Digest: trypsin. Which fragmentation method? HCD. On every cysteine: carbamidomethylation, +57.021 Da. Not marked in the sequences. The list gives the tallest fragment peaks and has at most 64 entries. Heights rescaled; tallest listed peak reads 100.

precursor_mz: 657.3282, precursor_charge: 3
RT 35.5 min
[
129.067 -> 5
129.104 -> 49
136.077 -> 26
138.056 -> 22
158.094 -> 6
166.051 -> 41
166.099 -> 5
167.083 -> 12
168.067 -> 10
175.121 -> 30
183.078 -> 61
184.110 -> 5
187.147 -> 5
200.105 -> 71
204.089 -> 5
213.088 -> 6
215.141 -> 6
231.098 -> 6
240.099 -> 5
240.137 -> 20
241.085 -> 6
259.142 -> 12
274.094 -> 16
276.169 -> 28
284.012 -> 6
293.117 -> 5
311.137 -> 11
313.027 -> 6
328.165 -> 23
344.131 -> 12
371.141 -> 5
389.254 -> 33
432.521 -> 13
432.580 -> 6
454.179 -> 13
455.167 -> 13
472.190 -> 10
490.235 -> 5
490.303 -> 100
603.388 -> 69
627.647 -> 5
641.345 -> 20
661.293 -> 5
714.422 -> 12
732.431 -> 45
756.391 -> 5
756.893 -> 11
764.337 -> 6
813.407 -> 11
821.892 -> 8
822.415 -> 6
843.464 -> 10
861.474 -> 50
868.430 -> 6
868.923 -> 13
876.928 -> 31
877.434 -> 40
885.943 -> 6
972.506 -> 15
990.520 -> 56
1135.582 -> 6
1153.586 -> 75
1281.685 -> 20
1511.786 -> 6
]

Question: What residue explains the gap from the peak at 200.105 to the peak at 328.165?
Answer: A difference of 128.060 is observed; it matches glutamine (Q), residue mass 128.059.

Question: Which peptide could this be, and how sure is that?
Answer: AQQMTQ[Deamidated]KYEEELTLTR 99%

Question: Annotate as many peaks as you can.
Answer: imm Y (136.08); y1-NH3 (158.09); y1 (175.12); b2-NH3 (183.08); int(LT-CO) (187.15); b2 (200.11); int(TQ[Deamidated]-H2O) (213.09); int(LT) (215.14); int(TQ[Deamidated]) (231.10); y2-NH3 (259.14); y2 (276.17); int(YE) (293.12); b3-NH3 (311.14); b3 (328.17); y3 (389.25); int(MTQ[Deamidated]K) (490.24); y4 (490.30); y5 (603.39); y10^2 (641.35); y6-H2O (714.42); y6 (732.43); y12^2 (756.39); y7-H2O (843.46); y7 (861.47); y14-H2O^2 (876.93); y14-NH3^2 (877.43); y14^2 (885.94); y8-H2O (972.51); y8 (990.52); y9-H2O (1135.58); y9 (1153.59); y10 (1281.69); y12 (1511.79)

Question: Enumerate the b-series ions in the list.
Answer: b2 and b3.

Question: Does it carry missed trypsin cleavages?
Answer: 1; cleavage was missed after K7.